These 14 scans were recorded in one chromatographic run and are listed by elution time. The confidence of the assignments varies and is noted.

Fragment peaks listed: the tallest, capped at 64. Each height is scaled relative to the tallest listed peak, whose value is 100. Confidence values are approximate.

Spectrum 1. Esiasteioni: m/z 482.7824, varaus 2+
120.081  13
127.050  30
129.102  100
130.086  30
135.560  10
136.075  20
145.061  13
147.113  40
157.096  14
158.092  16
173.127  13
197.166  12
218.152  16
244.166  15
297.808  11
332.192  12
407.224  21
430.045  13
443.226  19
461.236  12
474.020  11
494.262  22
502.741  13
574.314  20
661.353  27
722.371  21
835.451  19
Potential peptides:
* KLVESPYK at M+1, probability 0.99
Modifications: none; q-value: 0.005; Measured neutral mass: 963.550 Da (M+1 peak)
Marked peaks: y1-H2O 129.102, y1 147.113, y1-NH3 130.086, y4 494.262, y6 722.371, y3 407.224, Y immonium 136.075, y7 835.451

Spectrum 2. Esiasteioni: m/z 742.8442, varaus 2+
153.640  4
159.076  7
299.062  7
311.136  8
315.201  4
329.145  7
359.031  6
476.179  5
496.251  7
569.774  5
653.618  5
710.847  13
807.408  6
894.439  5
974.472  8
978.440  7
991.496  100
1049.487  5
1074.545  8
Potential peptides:
* SATSM(ox)PSNTNVFGR, probability 0.90
Modifications: oxidation on M5; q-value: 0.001; Measured neutral mass: 1483.674 Da
Marked peaks: y9 991.496, p-CH4SO++ 710.847, y9-NH3 974.472, y9++ 496.251, b2 159.076, b4-H2O 329.145, y7 807.408, y8 894.439, b5-H2O 476.179

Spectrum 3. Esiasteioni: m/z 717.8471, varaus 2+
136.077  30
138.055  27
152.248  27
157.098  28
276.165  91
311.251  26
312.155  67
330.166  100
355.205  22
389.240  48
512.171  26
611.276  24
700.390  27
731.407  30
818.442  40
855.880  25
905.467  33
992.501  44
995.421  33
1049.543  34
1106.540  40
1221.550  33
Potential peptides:
* VGGN(deam)GGSSSLNLDTR, probability 0.90
Modifications: deamidation on N4; Measured neutral mass: 1433.680 Da
Marked peaks: int(LDT) 330.166, y2 276.165, int(LDT-H2O) 312.155, y9 992.501, y11 1106.540, y7 818.442, y10 1049.543, y12 1221.550, y8 905.467, y6 731.407, b2 157.098

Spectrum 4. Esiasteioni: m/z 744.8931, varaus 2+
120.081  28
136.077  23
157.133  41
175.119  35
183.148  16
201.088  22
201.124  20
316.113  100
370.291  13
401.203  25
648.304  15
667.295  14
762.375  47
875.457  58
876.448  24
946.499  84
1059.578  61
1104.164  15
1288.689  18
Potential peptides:
* AEDILAINSESGIR at M+1, probability 0.99
Modifications: none; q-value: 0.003; Measured neutral mass: 1487.772 Da (M+1 peak)
Marked peaks: b3 316.113, y9 946.499, y10 1059.578, y8 875.457, y7 762.375, y1 175.119, b2 201.088

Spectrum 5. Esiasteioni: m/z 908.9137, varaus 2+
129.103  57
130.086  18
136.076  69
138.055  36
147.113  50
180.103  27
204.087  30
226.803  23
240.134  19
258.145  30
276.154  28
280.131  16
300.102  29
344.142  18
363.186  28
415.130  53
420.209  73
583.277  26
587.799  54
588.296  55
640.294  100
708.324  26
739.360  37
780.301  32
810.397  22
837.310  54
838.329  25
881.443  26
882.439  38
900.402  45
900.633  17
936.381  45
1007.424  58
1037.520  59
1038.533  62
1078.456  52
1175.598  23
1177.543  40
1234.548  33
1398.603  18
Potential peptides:
* C(pyrocam)GVDLDHGVAAVGYGSEK, probability 0.70
Measured neutral mass: 1815.813 Da
Marked peaks: y6 640.294, y4 420.209, Y immonium 136.076, y11 1037.520, b10 1007.424, y1-H2O 129.103, y12++ isotope 588.296, b8 837.310, y12++ 587.799, b4 415.130, b11 1078.456, y1 147.113, p-NH3++ 900.402, b9 936.381, b12 1177.543, y7 739.360, b13 1234.548, b7 780.301, y2-H2O 258.145, b3 300.102, y3 363.186, y2 276.154, y9 881.443, y5 583.277, y8 810.397, y1-NH3 130.086

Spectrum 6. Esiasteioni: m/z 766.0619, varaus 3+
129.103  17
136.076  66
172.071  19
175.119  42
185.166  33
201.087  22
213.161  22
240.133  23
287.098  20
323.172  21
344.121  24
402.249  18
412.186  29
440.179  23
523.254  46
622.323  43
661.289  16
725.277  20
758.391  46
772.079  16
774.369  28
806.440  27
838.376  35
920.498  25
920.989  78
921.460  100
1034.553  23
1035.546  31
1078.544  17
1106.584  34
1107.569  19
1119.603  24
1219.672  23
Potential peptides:
* NGN(deam)GLPPQAEVIALYNQNNIR, probability 0.70
* N(deam)GNGLPPQAEVIALYNQNNIR, probability 0.20
Measured neutral mass: 2295.164 Da
Marked peaks under the best match: y7 921.460, Y immonium 136.076, y6 758.391, int(PPQAE) 523.254, int(PPQAEV) 622.323, y1 175.119, y16++ 920.498, b4 344.121, y8 1034.553, b5-NH3 440.179, int(PPQ) 323.172, b3 287.098, b2 172.071, y3 402.249

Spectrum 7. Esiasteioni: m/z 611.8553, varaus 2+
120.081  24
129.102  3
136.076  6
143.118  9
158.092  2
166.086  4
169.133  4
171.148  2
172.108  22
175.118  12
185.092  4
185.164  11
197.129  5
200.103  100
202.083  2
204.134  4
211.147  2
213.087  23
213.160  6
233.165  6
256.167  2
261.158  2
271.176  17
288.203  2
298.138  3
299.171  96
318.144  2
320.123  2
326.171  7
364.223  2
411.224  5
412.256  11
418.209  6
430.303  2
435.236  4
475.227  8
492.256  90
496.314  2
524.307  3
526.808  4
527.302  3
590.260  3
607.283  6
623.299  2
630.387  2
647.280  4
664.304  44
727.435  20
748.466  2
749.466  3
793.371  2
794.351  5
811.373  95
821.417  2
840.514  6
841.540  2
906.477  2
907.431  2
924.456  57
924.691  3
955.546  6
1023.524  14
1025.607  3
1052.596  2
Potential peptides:
* GIPDLPAELLGK, probability 0.90
Modifications: none; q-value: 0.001; Measured neutral mass: 1221.696 Da
Marked peaks: y7 727.435, y8-NH3++ 412.256, a2 143.118, y9 955.546, y8 840.514, y2 204.134, y10++ 526.808, y1-H2O 129.102, y10 1052.596, y7++ 364.223, b9 906.477, y6 630.387, y4 430.303

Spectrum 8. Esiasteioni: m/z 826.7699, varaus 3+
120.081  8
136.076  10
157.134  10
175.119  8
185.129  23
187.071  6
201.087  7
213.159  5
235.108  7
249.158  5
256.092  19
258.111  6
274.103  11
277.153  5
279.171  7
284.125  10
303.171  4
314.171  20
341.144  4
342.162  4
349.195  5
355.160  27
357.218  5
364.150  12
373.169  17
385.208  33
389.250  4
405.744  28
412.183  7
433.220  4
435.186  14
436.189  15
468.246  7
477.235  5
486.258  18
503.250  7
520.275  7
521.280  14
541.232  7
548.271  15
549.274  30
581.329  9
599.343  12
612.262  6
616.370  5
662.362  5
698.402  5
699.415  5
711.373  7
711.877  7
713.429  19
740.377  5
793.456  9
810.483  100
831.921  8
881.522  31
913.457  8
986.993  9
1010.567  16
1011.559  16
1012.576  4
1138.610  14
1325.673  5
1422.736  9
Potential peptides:
* DASVLLVGSASGPGEQEAPPNLTLR, probability 0.99
Modifications: none; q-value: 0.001; Measured neutral mass: 2477.288 Da
Marked peaks: y7 810.483, y8 881.522, y7++ 405.744, b4-H2O 355.160, b3-H2O 256.092, y6 713.429, b5 486.258, b4 373.169, y9 1010.567, y10 1138.610, b6 599.343, b3 274.103, int(PGE) 284.125, y7-NH3 793.456, b6-H2O 581.329, y1 175.119, int(EA) 201.087, b5-H2O 468.246, int(PGEQ) 412.183, y13++ isotope 711.877, y13++ 711.373, b2 187.071, int(PGEQEA) 612.262, int(EQ) 258.111, y5 616.370, y6++ 357.218, b7 698.402, int(VL) 213.159, int(GPGE) 341.144, y3 389.250

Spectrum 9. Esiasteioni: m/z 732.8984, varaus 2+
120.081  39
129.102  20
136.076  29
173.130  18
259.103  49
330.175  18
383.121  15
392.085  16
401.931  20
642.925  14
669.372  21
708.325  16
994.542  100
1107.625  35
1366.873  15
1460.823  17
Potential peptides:
* SNGVIPLDYALFR, probability 0.90
Modifications: none; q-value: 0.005; Measured neutral mass: 1463.782 Da
Marked peaks: y8 994.542, b3 259.103, F immonium 120.081, y9 1107.625, Y immonium 136.076, y5 669.372

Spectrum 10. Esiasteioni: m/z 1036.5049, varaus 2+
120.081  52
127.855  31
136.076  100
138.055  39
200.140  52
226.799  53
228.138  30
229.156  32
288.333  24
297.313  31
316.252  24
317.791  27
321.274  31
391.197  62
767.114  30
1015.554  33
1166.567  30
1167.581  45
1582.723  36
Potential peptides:
* NLYVATN(deam)EPDTSFFDPLK, probability 0.40
* NLYVATNEPDTSFFDPLK at M+1, probability 0.05
Measured neutral mass: 2070.995 Da
Marked peaks under the best match: Y immonium 136.076, b3 391.197, a2 200.140, F immonium 120.081, y14 1582.723, b2 228.138, y10 1166.567

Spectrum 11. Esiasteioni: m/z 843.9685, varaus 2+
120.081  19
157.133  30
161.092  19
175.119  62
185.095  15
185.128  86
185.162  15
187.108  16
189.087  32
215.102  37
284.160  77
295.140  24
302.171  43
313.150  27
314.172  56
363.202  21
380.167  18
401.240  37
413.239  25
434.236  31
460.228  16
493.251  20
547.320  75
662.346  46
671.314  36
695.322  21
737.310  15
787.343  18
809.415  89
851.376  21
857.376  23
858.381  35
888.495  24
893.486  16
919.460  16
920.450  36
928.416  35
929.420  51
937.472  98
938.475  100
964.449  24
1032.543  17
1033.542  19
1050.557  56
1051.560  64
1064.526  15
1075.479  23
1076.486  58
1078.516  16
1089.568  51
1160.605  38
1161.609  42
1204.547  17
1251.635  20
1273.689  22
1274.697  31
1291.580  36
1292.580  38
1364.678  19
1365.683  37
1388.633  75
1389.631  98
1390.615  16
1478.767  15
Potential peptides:
* DVVVLAGGSPFAVELGR at M+1, probability 0.99
Modifications: none; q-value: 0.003; Measured neutral mass: 1685.922 Da (M+1 peak)
Marked peaks: y1 175.119, b3 314.172, y11 1089.568, y12 isotope 1161.609, y12 1160.605, b2 215.102, y13 isotope 1274.697, b4 413.239, y8 888.495, y13 1273.689, F immonium 120.081, y10 isotope 1033.542, y10 1032.543, a2 187.108

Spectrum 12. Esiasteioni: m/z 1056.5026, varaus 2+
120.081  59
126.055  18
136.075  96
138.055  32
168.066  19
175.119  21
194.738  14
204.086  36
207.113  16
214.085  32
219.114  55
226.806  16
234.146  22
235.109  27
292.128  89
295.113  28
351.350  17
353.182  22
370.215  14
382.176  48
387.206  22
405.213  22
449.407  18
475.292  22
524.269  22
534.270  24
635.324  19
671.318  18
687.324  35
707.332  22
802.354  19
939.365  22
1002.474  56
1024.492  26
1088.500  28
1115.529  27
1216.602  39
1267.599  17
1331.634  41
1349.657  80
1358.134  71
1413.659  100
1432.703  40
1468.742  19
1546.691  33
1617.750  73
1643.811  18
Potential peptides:
* FAYIANTDTISLDYAMFR, probability 0.99
Modifications: none; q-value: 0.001; Measured neutral mass: 2110.991 Da
Marked peaks: Y immonium 136.075, y14 1617.750, F immonium 120.081, y8 1002.474, b2 219.114, b3 382.176, y11 1331.634, y12 1432.703, y10 1216.602, y5 687.324, y13 1546.691, y4 524.269, y1 175.119, y6 802.354

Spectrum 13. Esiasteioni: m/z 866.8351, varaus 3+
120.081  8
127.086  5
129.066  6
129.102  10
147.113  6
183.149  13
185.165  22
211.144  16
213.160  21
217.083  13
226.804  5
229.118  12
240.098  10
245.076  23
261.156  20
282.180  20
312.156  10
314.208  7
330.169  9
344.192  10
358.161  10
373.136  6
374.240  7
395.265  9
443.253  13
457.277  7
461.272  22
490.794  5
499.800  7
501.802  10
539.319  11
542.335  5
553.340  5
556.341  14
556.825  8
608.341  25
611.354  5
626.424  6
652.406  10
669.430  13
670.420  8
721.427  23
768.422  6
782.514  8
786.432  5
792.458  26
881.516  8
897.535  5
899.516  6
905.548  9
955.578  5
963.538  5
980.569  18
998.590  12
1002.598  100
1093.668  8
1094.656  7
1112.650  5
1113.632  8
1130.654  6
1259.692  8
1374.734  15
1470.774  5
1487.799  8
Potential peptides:
* LVTAK(carb)IIDTIIDEQPLAIFSLNK, probability 0.90
Modifications: carbamylation on K5; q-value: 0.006; Measured neutral mass: 2597.483 Da
Marked peaks: y9 1002.598, y7 792.458, y5 608.341, y6 721.427, int(DE) 245.076, y4 461.272, a2 185.165, b2 213.160, y2 261.156, int(PLA) 282.180, b9-H2O 980.569, int(PL) 211.144, y12 1374.734, b5 556.341, int(DT) 217.083, int(PL-CO) 183.149, int(IIDT) 443.253, b6 669.430, int(ID) 229.118, b9 998.590, b5-NH3 539.319, int(IDT-H2O) 312.156, b6-NH3 652.406, y9++ 501.802, int(IDE) 358.161, int(TAK(carb)) 344.192, y1-H2O 129.102, y8 905.548, int(IDT) 330.169, int(PLAI) 395.265, b7 782.514, y10-NH3 1113.632, b10-H2O 1093.668, y11 1259.692, y13 1487.799, y10-H2O++ 556.825, F immonium 120.081, b3 314.208, int(TAK(carb)I) 457.277, b10-NH3 1094.656, y3 374.240, b9++ 499.800, y10 1130.654, int(DEQ) 373.136, y1 147.113, b9-H2O++ 490.794, y10-H2O 1112.650, b8 897.535, int(PLAIF) 542.335, y13-NH3 1470.774

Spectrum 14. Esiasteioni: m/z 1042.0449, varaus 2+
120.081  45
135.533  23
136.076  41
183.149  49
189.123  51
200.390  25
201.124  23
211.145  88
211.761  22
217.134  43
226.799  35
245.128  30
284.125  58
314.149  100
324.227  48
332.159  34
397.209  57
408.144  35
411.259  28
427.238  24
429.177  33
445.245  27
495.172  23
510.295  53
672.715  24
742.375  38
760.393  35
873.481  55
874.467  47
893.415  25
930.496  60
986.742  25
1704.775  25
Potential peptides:
* ADPLISYLGIYEDPFSILG, probability 0.90
Modifications: none; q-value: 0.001; Measured neutral mass: 2082.075 Da
Marked peaks: int(PFS-H2O) 314.149, b9 930.496, b3 284.125, b4 397.209, b8 873.481, b5 510.295, y2 189.123, int(PLI) 324.227, F immonium 120.081, Y immonium 136.076, b7-H2O 742.375, b7 760.393, int(YED) 408.144, int(PFS) 332.159, int(PLIS) 411.259, int(PFSI) 445.245

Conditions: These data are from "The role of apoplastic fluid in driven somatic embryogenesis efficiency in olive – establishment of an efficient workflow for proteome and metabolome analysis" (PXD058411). This sample is of Olea europaea subsp. europaea origin. Conditioned medium centrifuged, filtered (0.45/0.22 µm), lyophilized, TCA/acetone precipitated (or loaded directly), S-Trap trypsin digestion, C18 StageTip cleanup; nanoLC on 50 cm C18, 90 min gradient, Orbitrap Exploris 240 positive DDA top20 HCD. Sample details: strain: cultivar Galega vulgar, embryogenic line; material: conditioned culture medium (secretome). Digested with trypsin. Which instrument? Orbitrap Exploris 240.